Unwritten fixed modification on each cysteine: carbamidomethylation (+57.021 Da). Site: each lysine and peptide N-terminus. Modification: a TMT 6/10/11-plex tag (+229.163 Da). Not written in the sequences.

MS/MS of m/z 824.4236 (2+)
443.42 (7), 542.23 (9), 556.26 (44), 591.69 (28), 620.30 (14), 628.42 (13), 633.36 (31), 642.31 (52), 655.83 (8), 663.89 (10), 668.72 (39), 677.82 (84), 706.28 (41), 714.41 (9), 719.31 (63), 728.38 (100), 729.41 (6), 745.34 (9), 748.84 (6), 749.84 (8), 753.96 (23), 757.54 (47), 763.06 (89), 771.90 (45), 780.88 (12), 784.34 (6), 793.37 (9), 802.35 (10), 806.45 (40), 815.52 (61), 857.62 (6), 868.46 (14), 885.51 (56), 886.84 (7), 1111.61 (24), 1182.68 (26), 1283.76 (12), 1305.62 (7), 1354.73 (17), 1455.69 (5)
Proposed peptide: IREEQPEATATSS [very strong]
Elemental formula: C65[13C]4H115N18[15N]O27
Theoretical neutral mass: 1646.8314 Da
Intensity explained: 57%
Bonds covered: 10 of 12
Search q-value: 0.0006
Measured neutral mass: 1646.833 Da
Order not fixed by the main ion series: R2-E3, P6-E7
Peak assignments:
  556.26 b7^2
  628.42 b3
  642.31 b9^2
  677.82 b10^2
  728.38 b11^2
  745.34 y8-H2O
  757.54 b4
  771.90 b12^2
  815.52 prec-H2O^2
  857.62 a5
  868.46 b5-NH3
  885.51 b5
  1111.61 b7
  1182.68 b8
  1283.76 b9
  1305.62 y12
  1354.73 b10
  1455.69 b11

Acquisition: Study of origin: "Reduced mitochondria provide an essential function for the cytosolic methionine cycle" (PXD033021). This one is from Paratrimastix pyriformis. The digesting enzyme was trypsin. The measurements used Orbitrap Fusion as the mass spectrometer and CID for fragmentation. MS2 resolution: low (0.5 m/z tolerance).